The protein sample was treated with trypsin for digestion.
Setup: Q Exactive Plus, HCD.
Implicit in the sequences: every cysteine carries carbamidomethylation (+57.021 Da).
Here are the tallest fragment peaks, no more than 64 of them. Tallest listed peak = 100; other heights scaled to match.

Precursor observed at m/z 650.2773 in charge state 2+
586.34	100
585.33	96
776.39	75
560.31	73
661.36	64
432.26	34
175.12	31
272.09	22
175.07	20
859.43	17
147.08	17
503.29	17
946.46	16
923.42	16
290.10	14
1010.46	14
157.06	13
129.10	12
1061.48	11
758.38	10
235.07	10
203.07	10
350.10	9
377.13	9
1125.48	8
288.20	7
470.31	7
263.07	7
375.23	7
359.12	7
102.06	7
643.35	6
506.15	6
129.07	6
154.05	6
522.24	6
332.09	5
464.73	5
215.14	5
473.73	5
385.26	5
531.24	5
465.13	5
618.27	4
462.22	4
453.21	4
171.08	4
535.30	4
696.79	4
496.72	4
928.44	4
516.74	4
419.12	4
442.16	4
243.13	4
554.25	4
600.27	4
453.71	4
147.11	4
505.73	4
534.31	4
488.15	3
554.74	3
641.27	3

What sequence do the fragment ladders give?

Precursor m/z = 650.2773, charge = 2+, neutral mass = 1298.540 Da.

From the C-terminus, the y series, with water plus one proton (19.018) as its origin:
y1 175.12: +156.10 = R
y2 288.20: +113.08 = L/I
y3 375.23: +87.03 = S
y4 432.26: +57.03 = G
y5 503.29: +71.03 = A
y6 560.31: +57.02 = G
y7 661.36: +101.05 = T
y8 776.39: +115.03 = D
y9 923.42: +147.03 = M(+15.99)
y10 1010.46: +87.04 = S
y11 1125.48: +115.02 = D
From the last y ion to the whole peptide (MH+): 174.07 = possibly S + S

From the N-terminus, the b series, with one proton (1.007) as its origin:
b2 175.07: +174.06 = possibly S + S
b3 290.10: +115.03 = D
b4 377.13: +87.03 = S

What the steps support is <gap 174.06>DSM[Oxidation]DTGAGSLR; they leave the rest open. L stands for leucine or isoleucine, which have the same mass.

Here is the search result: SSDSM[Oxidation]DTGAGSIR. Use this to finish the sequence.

174.06 Da is SS, whose residues add up to 174.064.
The peptide's calculated mass is 1298.541 Da.

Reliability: secure, 99%
Marked peaks: 175.12 [y1] | 288.20 [y2] | 375.23 [y3] | 432.26 [y4] | 503.29 [y5] | 560.31 [y6] | 661.36 [y7] | 776.39 [y8] | 923.42 [y9] | 462.22 [y9^2] | 1010.46 [y10] | 505.73 [y10^2] | 1125.48 [y11] | 175.07 [b2] | 290.10 [b3] | 377.13 [b4] | 643.35 [y7-18] | 758.38 [y8-18] | 859.43 [y9-64] | 453.21 [y9-18^2] | 453.71 [y9-17^2] | 946.46 [y10-64] | 473.73 [y10-64^2] | 496.72 [y10-18^2] | 1061.48 [y11-64] | 157.06 [b2-18] | 272.09 [b3-18] | 359.12 [b4-18] | 506.15 [b5-18] | 147.08 [a2] | 618.27 [precursor-64^2] | 641.27 [precursor-18^2] | 129.07 [internal GA] | 203.07 [internal SD] | 235.07 [internal SM[Oxidation]] | 263.07 [internal M[Oxidation]D] | 332.09 [internal DSM[Oxidation]-18] | 350.10 [internal DSM[Oxidation]] | 465.13 [internal DSM[Oxidation]D]